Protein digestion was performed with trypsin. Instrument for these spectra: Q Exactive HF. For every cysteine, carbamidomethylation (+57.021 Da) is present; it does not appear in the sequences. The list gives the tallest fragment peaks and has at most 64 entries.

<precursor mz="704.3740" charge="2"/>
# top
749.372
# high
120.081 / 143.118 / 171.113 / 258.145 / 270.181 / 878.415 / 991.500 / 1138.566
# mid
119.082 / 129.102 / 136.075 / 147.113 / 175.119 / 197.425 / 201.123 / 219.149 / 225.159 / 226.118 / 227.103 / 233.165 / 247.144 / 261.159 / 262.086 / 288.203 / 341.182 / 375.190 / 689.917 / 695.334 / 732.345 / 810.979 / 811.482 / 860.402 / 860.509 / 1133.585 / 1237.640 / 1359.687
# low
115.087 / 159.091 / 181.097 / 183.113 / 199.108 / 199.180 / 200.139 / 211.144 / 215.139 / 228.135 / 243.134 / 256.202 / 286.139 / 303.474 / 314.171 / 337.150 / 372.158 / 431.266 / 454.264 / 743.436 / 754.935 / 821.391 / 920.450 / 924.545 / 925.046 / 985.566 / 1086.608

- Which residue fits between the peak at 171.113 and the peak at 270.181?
  Peak-to-peak difference 99.068; matches valine (V), residue mass 99.068.

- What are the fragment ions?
  175.119 y1+; 749.372 y5+; 375.190 y5++; 878.415 y6+; 991.500 y7+; 1138.566 y8+; 1237.640 y9+; 171.113 b2+; 270.181 b3+; 732.345 y5-NH3+; 860.402 y6-H2O+; 143.118 a2+; 199.108 int(EP-CO); 215.139 int(LE-CO); 219.149 int(VF-CO); 226.118 int(PQ); 227.103 int(EP); 233.165 int(FL-CO); 243.134 int(LE); 247.144 int(VF); 261.159 int(FL); 120.081 imm. F; 136.075 imm. Y; 159.091 imm. W

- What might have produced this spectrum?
  AVVFLEPQWYR
P(correct): 0.99
Lower-ranked matches: none in contention